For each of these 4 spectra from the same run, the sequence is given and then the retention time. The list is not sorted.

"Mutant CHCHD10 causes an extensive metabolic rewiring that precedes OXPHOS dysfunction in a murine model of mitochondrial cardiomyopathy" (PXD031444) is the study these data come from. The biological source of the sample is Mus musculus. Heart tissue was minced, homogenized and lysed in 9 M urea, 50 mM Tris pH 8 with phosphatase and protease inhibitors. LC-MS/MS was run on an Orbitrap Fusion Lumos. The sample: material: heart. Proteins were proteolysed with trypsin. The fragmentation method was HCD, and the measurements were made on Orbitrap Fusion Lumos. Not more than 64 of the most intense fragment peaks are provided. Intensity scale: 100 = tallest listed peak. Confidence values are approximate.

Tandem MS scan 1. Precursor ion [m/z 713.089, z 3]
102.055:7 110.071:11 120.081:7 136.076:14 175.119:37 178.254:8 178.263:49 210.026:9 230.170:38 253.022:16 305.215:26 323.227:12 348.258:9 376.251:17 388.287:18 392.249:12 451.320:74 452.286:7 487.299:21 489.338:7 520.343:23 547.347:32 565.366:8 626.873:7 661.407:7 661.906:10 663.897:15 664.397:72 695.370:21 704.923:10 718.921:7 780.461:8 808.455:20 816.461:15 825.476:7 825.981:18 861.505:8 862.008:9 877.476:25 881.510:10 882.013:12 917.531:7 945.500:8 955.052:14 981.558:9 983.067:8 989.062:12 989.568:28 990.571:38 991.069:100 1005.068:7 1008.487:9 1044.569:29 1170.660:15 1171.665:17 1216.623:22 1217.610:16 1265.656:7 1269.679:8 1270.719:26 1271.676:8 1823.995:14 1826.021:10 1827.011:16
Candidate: [+304.2071]-ALK[+304.2071]GDVESIEAIQR
Confidence: 0.99
Explained peaks:
102.055 7 Imm-E
110.071 11 none
120.081 7 none
136.076 14 none
175.119 37 y1
178.254 8 none
178.263 49 none
210.026 9 none
230.170 38 none
253.022 16 none
305.215 26 whole tag
323.227 12 none
348.258 9 a1
376.251 17 b1
388.287 18 none
392.249 12 none
451.320 74 none
452.286 7 none
487.299 21 y4
489.338 7 b2
520.343 23 none
547.347 32 b5²⁺
565.366 8 none
626.873 7 none
661.407 7 b7²⁺
661.906 10 b7²⁺ 13C
663.897 15 none
664.397 72 none
695.370 21 none
704.923 10 b8²⁺
718.921 7 none
780.461 8 none
808.455 20 none
816.461 15 y7
825.476 7 none
825.981 18 b10²⁺
861.505 8 b11²⁺
862.008 9 b11²⁺ 13C
877.476 25 none
881.510 10 y13²⁺
882.013 12 y13²⁺ 13C
917.531 7 none
945.500 8 y8
955.052 14 none
981.558 9 none
983.067 8 none
989.062 12 none
989.568 28 none
990.571 38 none
991.069 100 none
1005.068 7 none
1008.487 9 none
1044.569 29 y9
1170.660 15 none
1171.665 17 none
1216.623 22 y11
1217.610 16 none
1265.656 7 none
1269.679 8 none
1270.719 26 none
1271.676 8 none
1823.995 14 none
1826.021 10 none
1827.011 16 none
tR = 60.1 min

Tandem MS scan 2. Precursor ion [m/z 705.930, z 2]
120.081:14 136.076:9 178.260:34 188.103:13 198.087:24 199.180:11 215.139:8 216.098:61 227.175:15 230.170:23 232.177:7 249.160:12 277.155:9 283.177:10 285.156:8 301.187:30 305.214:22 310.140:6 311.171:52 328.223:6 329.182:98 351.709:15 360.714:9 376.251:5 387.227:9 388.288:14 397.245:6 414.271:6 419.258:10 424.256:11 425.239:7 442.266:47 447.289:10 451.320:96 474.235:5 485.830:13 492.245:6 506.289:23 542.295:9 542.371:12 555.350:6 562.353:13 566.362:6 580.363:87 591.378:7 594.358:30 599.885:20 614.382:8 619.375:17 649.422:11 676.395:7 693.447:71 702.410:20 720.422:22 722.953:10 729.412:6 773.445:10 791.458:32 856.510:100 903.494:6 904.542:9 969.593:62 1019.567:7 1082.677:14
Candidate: NTLIIYLEK[+304.2071]
Confidence: 0.99
Explained peaks:
120.081 14 none
136.076 9 Imm-Y
178.260 34 none
188.103 13 a2
198.087 24 b2-H2O
199.180 11 int(LI-CO)
215.139 8 int(TL)
216.098 61 b2
227.175 15 int(LI)
230.170 23 none
232.177 7 none
249.160 12 int(IY-CO)
277.155 9 int(IY)
283.177 10 none
285.156 8 none
301.187 30 a3
305.214 22 whole tag
310.140 6 none
311.171 52 b3-H2O
328.223 6 int(TLI)
329.182 98 b3
351.709 15 none
360.714 9 none
376.251 5 none
387.227 9 none
388.288 14 none
397.245 6 none
414.271 6 a4
419.258 10 none
424.256 11 b4-H2O
425.239 7 b4-NH3
442.266 47 b4
447.289 10 none
451.320 96 y1
474.235 5 none
485.830 13 none
492.245 6 none
506.289 23 none
542.295 9 none
542.371 12 none
555.350 6 b5
562.353 13 y2-H2O
566.362 6 none
580.363 87 y2
591.378 7 none
594.358 30 none
599.885 20 none
614.382 8 none
619.375 17 none
649.422 11 none
676.395 7 none
693.447 71 y3
702.410 20 none
720.422 22 none
722.953 10 none
729.412 6 none
773.445 10 none
791.458 32 none
856.510 100 y4
903.494 6 none
904.542 9 none
969.593 62 y5
1019.567 7 none
1082.677 14 y6
tR = 73.0 min

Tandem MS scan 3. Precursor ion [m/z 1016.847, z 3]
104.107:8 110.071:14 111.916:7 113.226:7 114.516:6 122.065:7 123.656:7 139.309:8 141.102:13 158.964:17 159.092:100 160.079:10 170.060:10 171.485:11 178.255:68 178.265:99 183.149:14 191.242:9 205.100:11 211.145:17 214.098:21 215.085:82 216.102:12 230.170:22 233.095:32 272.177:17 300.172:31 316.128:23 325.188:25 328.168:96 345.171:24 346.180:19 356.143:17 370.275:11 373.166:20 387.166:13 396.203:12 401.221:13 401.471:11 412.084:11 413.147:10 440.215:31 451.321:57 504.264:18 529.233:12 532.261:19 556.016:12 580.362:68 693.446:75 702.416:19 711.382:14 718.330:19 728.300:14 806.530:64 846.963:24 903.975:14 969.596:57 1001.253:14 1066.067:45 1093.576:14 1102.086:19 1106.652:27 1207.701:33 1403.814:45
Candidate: MTLWWEAPLNDGC[+57.0215]APVTHYIIEK[+304.2071]
Confidence: 0.99
Explained peaks:
104.107 8 none
110.071 14 Imm-H
111.916 7 none
113.226 7 none
114.516 6 none
122.065 7 none
123.656 7 none
139.309 8 none
141.102 13 none
158.964 17 none
159.092 100 Imm-W
160.079 10 none
170.060 10 none
171.485 11 none
178.255 68 none
178.265 99 none
183.149 14 int(PL-CO)
191.242 9 none
205.100 11 a2
211.145 17 int(PL)
214.098 21 none
215.085 82 b2-H2O
216.102 12 none
230.170 22 none
233.095 32 b2
272.177 17 int(LW-CO)
300.172 31 int(LW)
316.128 23 int(WE)
325.188 25 int(PLN)
328.168 96 b3-H2O
345.171 24 int(WW-CO)
346.180 19 b3
356.143 17 none
370.275 11 none
373.166 20 int(WW)
387.166 13 int(WEA)
396.203 12 none
401.221 13 int(TLW)
401.471 11 none
412.084 11 none
413.147 10 none
440.215 31 int(PLND)
451.321 57 y1
504.264 18 a4
529.233 12 none
532.261 19 b4
556.016 12 none
580.362 68 y2
693.446 75 y3
702.416 19 y9²⁺
711.382 14 int(PVTHYI)
718.330 19 none
728.300 14 none
806.530 64 y4
846.963 24 none
903.975 14 y13²⁺
969.596 57 y5
1001.253 14 none
1066.067 45 y16²⁺
1093.576 14 none
1102.086 19 none
1106.652 27 y6
1207.701 33 y7
1403.814 45 y9
tR = 98.1 min

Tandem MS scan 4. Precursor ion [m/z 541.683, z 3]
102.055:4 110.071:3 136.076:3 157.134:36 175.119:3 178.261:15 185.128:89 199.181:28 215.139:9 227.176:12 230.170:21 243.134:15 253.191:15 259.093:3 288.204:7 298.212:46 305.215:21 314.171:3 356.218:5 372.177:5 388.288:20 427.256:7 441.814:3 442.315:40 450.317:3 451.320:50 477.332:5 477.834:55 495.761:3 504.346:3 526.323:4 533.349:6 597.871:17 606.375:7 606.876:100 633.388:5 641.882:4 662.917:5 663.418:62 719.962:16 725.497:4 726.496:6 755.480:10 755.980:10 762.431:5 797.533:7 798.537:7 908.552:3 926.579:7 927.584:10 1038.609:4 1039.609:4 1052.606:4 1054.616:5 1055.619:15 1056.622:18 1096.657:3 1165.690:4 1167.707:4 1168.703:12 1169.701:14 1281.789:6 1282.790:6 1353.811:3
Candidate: IALLEEAK[+304.2071]K[+304.2071]
Confidence: 0.99
Explained peaks:
102.055 4 Imm-E
110.071 3 none
136.076 3 none
157.134 36 a2
175.119 3 none
178.261 15 none
185.128 89 b2
199.181 28 int(LL-CO)
215.139 9 int(LE-CO)
227.176 12 int(LL)
230.170 21 none
243.134 15 int(LE)
253.191 15 none
259.093 3 int(EE)
288.204 7 none
298.212 46 b3
305.215 21 whole tag
314.171 3 none
356.218 5 int(LLE)
372.177 5 int(LEE)
388.288 20 none
427.256 7 int(ALLE)
441.814 3 none
442.315 40 y2²⁺
450.317 3 none
451.320 50 y1
477.332 5 none
477.834 55 y3²⁺
495.761 3 none
504.346 3 int(AK[+304.2071])
526.323 4 none
533.349 6 y4-H2O²⁺
597.871 17 y5-H2O²⁺
606.375 7 none
606.876 100 y5²⁺
633.388 5 int(EAK[+304.2071])
641.882 4 none
662.917 5 none
663.418 62 y6²⁺
719.962 16 y7²⁺
725.497 4 none
726.496 6 none
755.480 10 y8²⁺
755.980 10 y8²⁺ 13C
762.431 5 int(EEAK[+304.2071])
797.533 7 none
798.537 7 none
908.552 3 none
926.579 7 none
927.584 10 none
1038.609 4 none
1039.609 4 none
1052.606 4 none
1054.616 5 none
1055.619 15 none
1056.622 18 none
1096.657 3 none
1165.690 4 none
1167.707 4 none
1168.703 12 none
1169.701 14 none
1281.789 6 none
1282.790 6 none
1353.811 3 none
tR = 49.3 min